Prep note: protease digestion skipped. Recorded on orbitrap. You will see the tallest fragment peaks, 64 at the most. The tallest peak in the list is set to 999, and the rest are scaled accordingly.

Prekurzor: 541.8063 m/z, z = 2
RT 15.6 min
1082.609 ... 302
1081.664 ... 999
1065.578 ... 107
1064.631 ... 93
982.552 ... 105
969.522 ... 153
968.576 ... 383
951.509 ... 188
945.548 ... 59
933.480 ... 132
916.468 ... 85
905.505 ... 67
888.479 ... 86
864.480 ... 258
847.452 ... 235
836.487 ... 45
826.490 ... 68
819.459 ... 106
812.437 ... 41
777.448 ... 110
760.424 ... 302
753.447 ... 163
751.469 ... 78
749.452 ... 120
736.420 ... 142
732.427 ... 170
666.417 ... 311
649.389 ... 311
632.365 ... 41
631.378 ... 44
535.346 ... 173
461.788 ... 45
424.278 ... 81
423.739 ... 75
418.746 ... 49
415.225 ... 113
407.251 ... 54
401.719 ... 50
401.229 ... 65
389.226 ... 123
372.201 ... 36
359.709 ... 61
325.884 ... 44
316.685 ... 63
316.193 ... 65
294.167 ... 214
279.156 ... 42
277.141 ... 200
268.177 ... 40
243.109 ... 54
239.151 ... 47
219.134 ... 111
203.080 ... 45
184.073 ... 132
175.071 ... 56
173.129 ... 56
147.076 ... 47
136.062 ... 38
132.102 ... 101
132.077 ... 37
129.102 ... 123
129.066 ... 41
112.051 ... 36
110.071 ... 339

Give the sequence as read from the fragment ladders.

The neutral mass calculated from the precursor m/z 541.8063 and charge 2+ is 1081.598 Da.

y ladder (C-terminus first), start = water + proton (19.018):
y1 132.102: +113.084 = L/I
y2 219.134: +87.032 = S
y(n) 945.548: +726.414 = an unassigned stretch
Interval from the last y ion to the full peptide (MH+): 137.06 = H

b series, N-terminal end first, starting from the mass of a proton (1.007):
b2 294.167: +293.160 = a gap that fits H + R (order open)
b3 407.251: +113.084 = L/I
b4 535.346: +128.095 = K
b5 649.389: +114.043 = N
b6 777.448: +128.059 = Q
b7 864.480: +87.032 = S
b8 951.509: +87.029 = S
Spacing between the final b ion and MH+ minus water: 113.09 = L/I

Joining the ladders at b 294.167 and y 945.548: 156.10 = R

The sequence assigned to this spectrum is HRLKNQSSL, and its computed mass is 1081.599 Da. Note that the steps do not separate L from I.

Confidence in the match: 0.99
Peak labels:
132.102: y1
219.134: y2
945.548: y8
294.167: b2
407.251: b3
535.346: b4
268.177: b4 2+
649.389: b5
777.448: b6
389.226: b6 2+
864.480: b7
951.509: b8
277.141: b2-NH3
631.378: b5-H2O
632.365: b5-NH3
316.193: b5-H2O 2+
316.685: b5-NH3 2+
760.424: b6-NH3
847.452: b7-NH3
423.739: b7-H2O 2+
749.452: a6
836.487: a7
1082.609: precursor
110.071: immonium H